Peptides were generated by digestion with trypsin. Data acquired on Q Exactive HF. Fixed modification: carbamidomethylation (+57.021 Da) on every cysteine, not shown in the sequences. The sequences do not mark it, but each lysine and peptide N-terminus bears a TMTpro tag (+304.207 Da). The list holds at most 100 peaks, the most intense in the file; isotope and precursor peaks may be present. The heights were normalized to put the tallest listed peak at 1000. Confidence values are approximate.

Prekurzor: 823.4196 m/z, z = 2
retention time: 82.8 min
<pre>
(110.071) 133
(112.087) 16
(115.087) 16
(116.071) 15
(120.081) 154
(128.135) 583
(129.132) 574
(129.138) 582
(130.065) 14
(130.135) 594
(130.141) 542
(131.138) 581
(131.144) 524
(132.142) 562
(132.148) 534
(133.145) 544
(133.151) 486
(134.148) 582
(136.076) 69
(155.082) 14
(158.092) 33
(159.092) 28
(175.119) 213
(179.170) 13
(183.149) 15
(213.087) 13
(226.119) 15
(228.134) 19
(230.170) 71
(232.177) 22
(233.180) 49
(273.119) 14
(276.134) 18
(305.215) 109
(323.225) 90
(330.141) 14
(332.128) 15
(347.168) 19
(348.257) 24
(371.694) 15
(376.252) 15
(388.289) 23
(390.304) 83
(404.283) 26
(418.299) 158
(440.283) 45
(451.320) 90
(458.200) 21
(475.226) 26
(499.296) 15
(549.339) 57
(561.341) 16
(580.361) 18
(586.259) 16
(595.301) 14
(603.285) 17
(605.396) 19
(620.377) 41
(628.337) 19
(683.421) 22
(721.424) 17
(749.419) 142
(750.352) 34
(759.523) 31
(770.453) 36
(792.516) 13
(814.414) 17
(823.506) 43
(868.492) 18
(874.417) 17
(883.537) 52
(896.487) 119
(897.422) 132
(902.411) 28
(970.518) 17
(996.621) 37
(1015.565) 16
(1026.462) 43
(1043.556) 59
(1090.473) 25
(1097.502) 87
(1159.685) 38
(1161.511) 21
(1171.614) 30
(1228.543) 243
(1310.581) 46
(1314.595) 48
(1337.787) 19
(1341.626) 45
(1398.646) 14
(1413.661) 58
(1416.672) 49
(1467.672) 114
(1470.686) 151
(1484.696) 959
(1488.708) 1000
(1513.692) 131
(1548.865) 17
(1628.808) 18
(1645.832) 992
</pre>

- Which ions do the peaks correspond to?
  1645.832 prec, 130.135 tag reporter, 128.135 tag reporter, 129.138 tag reporter, 134.148 tag reporter, 131.138 tag reporter, 129.132 tag reporter, 132.142 tag reporter, 133.145 tag reporter, 130.141 tag reporter, 132.148 tag reporter, 131.144 tag reporter, 133.151 tag reporter, 1228.543 y10, 175.119 y1, 418.299 b1, 120.081 imm F, 749.419 b4, 897.422 y7, 896.487 b5, 305.215 cleaved tag, 1097.502 y9, 390.304 a1, 1043.556 b6, 549.339 b2, 1026.462 y8, 620.377 b3, 750.352 y6, 158.092 y1-NH3, 1171.614 b7, 475.226 y4, 458.200 y4-NH3, 347.168 y3, 868.492 a5, 721.424 a4, 814.414 prec-H2O^2, 603.285 y5, 586.259 y5-NH3, 112.087 imm R-NH3, 1015.565 a6, 332.128 internal MAE, 330.141 y3-NH3, 273.119 y2-NH3

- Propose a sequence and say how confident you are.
    IMAEFFQQGDR (almost certain, 99%)

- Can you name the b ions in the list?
  b1, b2, b3, b4, b5, b6 and b7.

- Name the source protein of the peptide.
  3',5'-cyclic-AMP phosphodiesterase 4C (Pde4c, P14644), residues 430 to 440 (shared; other genes: 2).